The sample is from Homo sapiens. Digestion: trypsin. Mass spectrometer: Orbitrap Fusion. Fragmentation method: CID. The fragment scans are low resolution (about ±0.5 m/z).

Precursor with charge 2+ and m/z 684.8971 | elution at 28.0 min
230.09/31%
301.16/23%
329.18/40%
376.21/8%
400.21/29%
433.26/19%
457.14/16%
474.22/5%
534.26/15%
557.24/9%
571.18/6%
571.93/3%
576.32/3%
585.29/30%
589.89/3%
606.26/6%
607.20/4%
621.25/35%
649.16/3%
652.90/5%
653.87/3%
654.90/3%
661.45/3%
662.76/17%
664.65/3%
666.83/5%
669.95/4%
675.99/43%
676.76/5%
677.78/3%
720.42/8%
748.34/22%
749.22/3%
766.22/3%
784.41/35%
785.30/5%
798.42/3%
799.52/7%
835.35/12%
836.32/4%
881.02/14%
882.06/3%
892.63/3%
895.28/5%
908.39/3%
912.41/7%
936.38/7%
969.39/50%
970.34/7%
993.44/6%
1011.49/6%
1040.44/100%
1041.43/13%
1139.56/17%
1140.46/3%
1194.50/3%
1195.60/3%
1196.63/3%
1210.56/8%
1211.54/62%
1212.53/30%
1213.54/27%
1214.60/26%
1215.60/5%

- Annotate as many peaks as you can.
  376.21: y_1 +K(+229.16), 433.26: y_2 +G, 534.26: y_3 +T, 621.25: y_4 +S, 784.41: y_5 +Y, 912.41: y_6 +Q, 969.39: y_7 +G, 1040.44: y_8 +A, 329.18: b_1 +(+229.16)-V, 400.21: b_2 +A, 457.14: b_3 +G, 585.29: b_4 +Q, 748.34: b_5 +Y, 835.35: b_6 +S, 936.38: b_7 +T, 993.44: b_8 +G, 301.16: a_1, 557.24: a_4, 720.42: a_5, 908.39: a_7, 675.99: parent-H2O^2+, 749.22: b_5 isotope, 785.30: y_5 isotope, 836.32: b_6 isotope, 970.34: y_7 isotope, 1041.43: y_8 isotope

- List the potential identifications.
  (+229.16)-VAGQYSTGK(+229.16), probability 99%

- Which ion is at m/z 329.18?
  m/z: 329.18 | Ion: b_1 | Description: the first residue (V), charge 1+

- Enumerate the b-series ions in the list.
  b1, b2, b3, b4, b5, b6, b7 and b8.

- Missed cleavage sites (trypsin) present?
  Missed cleavages: none.

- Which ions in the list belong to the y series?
  y1, y2, y3, y4, y5, y6, y7 and y8.